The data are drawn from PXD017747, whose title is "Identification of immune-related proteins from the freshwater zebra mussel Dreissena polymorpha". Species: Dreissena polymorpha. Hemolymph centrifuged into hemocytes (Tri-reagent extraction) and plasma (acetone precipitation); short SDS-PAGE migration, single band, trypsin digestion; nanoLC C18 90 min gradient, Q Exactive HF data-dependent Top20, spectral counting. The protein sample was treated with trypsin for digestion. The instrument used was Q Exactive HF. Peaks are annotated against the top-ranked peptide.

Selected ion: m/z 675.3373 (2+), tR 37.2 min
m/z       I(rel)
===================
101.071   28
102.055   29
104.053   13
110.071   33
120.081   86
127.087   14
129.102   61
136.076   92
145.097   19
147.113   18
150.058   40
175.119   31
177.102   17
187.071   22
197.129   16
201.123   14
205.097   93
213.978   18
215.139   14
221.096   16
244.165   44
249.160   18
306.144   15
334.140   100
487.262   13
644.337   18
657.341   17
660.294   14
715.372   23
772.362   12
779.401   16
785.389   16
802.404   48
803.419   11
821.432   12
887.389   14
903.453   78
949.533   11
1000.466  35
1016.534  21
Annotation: 147.113 y1 +K | 244.165 y2 +P | 644.337 y6 | 715.372 y7 +A | 802.404 y8 +S | 903.453 y9 +T | 1016.534 y10 +I | 205.097 b2 +FG | 334.140 b3 +E | 129.102 y1-H2O | 177.102 a2 | 306.144 a3 | 187.071 internal GE | 197.129 internal IT-H2O | 215.139 internal IT | 102.055 imm E | 120.081 imm F
Proposed peptides: {"FGEITSATNNAPK": "99%"}
PTMs: none | Formula: C58H92N16O21 | Monoisotopic mass: 1348.6623 Da | Error: -1.7 ppm | Matched intensity: 58% | Cleavages seen: 8 of 12 | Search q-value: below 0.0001 | Organism: Dreissena polymorpha